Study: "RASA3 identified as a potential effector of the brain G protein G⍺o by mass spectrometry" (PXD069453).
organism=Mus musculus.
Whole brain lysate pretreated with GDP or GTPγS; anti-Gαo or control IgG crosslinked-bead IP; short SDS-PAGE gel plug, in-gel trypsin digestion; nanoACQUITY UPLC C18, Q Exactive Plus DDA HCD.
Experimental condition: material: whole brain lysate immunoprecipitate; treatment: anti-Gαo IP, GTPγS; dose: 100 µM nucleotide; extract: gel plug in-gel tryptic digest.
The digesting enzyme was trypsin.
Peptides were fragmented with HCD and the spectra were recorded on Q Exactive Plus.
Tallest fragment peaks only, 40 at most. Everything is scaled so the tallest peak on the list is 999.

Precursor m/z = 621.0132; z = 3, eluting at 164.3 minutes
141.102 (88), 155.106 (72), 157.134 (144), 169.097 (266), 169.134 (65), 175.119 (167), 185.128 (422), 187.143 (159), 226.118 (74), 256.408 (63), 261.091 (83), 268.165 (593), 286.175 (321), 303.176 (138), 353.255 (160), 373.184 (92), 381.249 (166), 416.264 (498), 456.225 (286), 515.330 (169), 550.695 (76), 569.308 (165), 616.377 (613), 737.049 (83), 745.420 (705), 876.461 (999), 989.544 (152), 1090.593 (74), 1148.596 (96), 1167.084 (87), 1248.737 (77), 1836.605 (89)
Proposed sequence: IATIPAFGTIMETVIQR (99%)
Formula: C84H141N21O24S; Calculated monoisotopic mass: 1860.0179 Da; Precursor error: -0.1 ppm; Explained intensity: 79%; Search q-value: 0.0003; Taxon: Mus musculus; Residues the ladder does not order: I1-A2, I4-G8
Identified fragments:
141.102 88 PA-CO internal
155.106 72 unassigned
157.134 144 a(2)
169.097 266 PA internal
169.134 65 unassigned
175.119 167 y(1)
185.128 422 b(2)
187.143 159 unassigned
226.118 74 unassigned
256.408 63 unassigned
261.091 83 ME internal
268.165 593 b(3)-H2O
286.175 321 b(3)
303.176 138 y(2)
353.255 160 unassigned
373.184 92 PAFG internal
381.249 166 b(4)-H2O
416.264 498 y(3)
456.225 286 unassigned
515.330 169 y(4)
550.695 76 unassigned
569.308 165 unassigned
616.377 613 y(5)
737.049 83 unassigned
745.420 705 y(6)
876.461 999 y(7)
989.544 152 y(8)
1090.593 74 y(9)
1148.596 96 unassigned
1167.084 87 unassigned
1248.737 77 unassigned
1836.605 89 unassigned